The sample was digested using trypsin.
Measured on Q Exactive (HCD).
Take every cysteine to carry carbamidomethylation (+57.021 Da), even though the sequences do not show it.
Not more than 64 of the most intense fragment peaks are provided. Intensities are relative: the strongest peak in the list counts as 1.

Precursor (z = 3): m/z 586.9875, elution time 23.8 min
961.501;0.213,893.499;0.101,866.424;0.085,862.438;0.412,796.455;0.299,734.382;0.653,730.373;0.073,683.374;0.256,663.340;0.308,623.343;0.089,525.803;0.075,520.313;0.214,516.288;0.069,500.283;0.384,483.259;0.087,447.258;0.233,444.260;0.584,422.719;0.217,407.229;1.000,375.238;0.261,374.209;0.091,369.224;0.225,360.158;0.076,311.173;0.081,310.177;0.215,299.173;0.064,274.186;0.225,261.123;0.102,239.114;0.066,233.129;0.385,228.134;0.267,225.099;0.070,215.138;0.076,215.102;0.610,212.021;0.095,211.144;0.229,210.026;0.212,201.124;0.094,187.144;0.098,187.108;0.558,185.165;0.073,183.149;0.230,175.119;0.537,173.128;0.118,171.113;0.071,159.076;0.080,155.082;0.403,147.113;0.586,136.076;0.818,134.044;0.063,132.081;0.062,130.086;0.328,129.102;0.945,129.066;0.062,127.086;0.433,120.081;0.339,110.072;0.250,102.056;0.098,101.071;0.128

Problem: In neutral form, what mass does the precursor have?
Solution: It comes to 1757.941 Da, via (m/z − 1.00728) × 3.

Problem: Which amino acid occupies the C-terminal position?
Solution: K (lysine).

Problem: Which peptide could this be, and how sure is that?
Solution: KKGPPDADGPLYLPYK
Match probability: 0.99
Other candidates: none close

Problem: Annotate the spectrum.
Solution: 129.102 [b2 2+], 130.086 [y1-NH3], 136.076 [imm(Y)], 147.113 [y1], 310.177 [y2], 374.209 [internal PLY], 407.229 [y3], 447.258 [y7 2+], 520.313 [y4], 623.343 [b6], 683.374 [y5], 796.455 [y6], 866.424 [b9], 893.499 [y7]

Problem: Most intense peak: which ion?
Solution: m/z 407.229 is assigned as y3, that is, the last 3 residues (PYK), charge 1+.

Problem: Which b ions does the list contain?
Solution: b2, b6 and b9.

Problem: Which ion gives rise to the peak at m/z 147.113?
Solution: m/z 147.113 corresponds to y1, i.e. the last residue (K), charge 1+.